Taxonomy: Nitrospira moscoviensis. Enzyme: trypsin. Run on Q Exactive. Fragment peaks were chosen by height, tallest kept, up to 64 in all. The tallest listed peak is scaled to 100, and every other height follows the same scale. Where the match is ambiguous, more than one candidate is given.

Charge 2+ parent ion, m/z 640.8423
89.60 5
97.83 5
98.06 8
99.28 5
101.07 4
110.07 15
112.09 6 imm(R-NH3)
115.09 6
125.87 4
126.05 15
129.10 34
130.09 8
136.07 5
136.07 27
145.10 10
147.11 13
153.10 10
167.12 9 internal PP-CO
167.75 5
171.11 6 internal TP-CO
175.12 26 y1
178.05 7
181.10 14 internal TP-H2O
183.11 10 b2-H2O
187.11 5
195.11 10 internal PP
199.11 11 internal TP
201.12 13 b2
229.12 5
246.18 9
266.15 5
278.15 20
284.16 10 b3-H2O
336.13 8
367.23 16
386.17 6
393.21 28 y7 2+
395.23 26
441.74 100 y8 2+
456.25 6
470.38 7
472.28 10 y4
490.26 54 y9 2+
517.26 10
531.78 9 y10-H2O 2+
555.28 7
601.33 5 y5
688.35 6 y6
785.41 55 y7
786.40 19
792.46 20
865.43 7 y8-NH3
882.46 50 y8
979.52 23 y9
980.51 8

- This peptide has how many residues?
  Number of residues: 12.

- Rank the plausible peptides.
  LSTPPPSELPSR
P(correct): 0.99